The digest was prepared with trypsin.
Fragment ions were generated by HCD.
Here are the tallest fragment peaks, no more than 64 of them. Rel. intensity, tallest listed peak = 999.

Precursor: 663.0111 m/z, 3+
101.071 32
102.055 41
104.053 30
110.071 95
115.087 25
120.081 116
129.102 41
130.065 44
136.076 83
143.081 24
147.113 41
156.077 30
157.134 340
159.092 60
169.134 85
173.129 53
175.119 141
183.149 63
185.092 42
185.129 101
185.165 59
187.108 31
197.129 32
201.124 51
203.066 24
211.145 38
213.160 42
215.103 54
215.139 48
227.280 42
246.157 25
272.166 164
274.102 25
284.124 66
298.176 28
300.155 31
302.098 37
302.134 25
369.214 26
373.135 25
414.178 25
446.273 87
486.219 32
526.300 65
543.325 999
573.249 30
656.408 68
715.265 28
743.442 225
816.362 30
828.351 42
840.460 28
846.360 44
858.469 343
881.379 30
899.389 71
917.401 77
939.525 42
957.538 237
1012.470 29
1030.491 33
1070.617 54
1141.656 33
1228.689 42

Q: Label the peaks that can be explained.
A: y(1) (175.119), y(2) (246.157), y(4) (446.273), y(5) (543.325), y(5)²⁺ (272.166), y(6) (656.408), y(7) (743.442), y(8) (858.469), y(9) (957.538), y(10) (1070.617), y(11) (1141.656), y(12) (1228.689), b(2) (185.129), b(3) (300.155), b(5) (486.219), b(6) (573.249), b(8) (846.360), b(9) (917.401), b(10) (1030.491), y(5)-NH3 (526.300), y(8)-H2O (840.460), y(9)-H2O (939.525), b(8)-H2O (828.351), b(9)-H2O (899.389), b(10)-H2O (1012.470), a(2) (157.134), internal-SL-CO (173.129), internal-LP-CO (183.149), internal-PS (185.092), internal-IV-CO (185.165), internal-VD-CO (187.108), internal-SL (201.124), internal-DS (203.066), internal-LP (211.145), internal-IV (213.160), internal-VD (215.103), internal-GES (274.102), internal-VDS-H2O (284.124), internal-SLP (298.176), internal-DGE (302.098), internal-VDS (302.134), internal-PSIA (369.214), Imm-E (102.055), Imm-W (159.092)

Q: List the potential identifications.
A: AIDGESWSAIVDSLPSIAR
Confidence: confident, 99%

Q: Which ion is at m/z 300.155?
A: It is b(3) at m/z 300.155: the first 3 residues (AID), charge 1+.

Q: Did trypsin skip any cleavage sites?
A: The peptide contains none.

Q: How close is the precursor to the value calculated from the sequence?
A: That is an error of +2.8 ppm, since the calculated m/z is 663.0092.

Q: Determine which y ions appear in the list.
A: y1, y2, y4, y5, y6, y7, y8, y9, y10, y11 and y12.